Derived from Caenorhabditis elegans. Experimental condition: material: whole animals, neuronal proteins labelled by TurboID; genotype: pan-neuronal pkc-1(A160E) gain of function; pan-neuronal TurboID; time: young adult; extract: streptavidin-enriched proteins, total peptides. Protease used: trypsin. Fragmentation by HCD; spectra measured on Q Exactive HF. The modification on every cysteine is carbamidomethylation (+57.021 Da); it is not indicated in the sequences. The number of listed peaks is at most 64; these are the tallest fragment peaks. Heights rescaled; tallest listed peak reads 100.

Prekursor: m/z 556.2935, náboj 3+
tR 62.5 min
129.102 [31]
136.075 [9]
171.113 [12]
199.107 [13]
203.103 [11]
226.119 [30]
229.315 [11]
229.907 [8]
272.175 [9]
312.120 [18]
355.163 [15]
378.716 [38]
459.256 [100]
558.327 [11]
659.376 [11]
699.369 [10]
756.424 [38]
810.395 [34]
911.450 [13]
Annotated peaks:
m/z 129.10: y(1)-H2O
m/z 171.11: internal-PT-CO
m/z 199.11: internal-PT
m/z 226.12: internal-PQ
m/z 355.16: internal-PQE
m/z 378.72: y(7)++
m/z 459.26: y(4)
m/z 558.33: y(5)
m/z 659.38: y(6)
m/z 756.42: y(7)
m/z 810.40: b(7)
m/z 911.45: b(8)
Matches: {"KPQEPTETPTVPQSK": "good, 90%"}
Chemical formula: C72H119N19O26
Error: +0.8 ppm
Cleavages seen: 5 of 14
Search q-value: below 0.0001
From protein: Soluble NSF attachment protein 29 (snap-29, P83351)
Species: Caenorhabditis elegans
Measured neutral mass: 1665.859 Da